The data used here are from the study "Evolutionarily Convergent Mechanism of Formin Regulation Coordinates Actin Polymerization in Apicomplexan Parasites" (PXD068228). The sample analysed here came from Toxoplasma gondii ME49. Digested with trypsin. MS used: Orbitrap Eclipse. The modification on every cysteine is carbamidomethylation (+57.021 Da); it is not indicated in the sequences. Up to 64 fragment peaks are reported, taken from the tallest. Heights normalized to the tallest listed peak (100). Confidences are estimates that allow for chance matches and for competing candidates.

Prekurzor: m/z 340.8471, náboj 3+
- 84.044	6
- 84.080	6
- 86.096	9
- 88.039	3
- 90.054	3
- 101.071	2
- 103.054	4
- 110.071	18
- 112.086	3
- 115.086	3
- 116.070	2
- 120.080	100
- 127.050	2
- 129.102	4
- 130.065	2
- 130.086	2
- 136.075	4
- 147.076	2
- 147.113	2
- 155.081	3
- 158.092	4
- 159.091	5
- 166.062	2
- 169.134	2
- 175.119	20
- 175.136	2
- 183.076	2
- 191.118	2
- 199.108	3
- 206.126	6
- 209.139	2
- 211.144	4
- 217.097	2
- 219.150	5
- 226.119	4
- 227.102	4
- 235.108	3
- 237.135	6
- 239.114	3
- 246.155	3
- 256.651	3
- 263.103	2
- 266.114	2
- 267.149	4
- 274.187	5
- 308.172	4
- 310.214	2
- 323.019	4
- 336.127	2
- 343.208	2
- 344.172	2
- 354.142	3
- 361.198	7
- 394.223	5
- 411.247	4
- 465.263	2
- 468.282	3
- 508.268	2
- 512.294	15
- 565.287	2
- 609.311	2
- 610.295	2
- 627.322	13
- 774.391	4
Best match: VFFDTHVR (confident)
Calculated mass: 1019.5189 Da
Intensity explained: 64%
Bond coverage: 6 of 7
From protein: SPX domain-containing protein (TGME49_248550, S8ENU3)
Position in protein: 290-297
Residues the ladder does not order: V1-F2
Assigned peaks:
120.080: F immonium
175.119: y1
110.071: H immonium
512.294: y4
627.322: y5
237.135: internal-HV
206.126: y3++
274.187: y2
394.223: y3-NH3
219.150: a2
411.247: y3
158.092: y1-NH3
774.391: y6
354.142: internal-DTH
256.651: y4++
239.114: internal-TH
112.086: R-NH3 immonium
235.108: internal-FD-CO
88.039: D immonium
609.311: y5-H2O
263.103: internal-FD
209.139: internal-HV-CO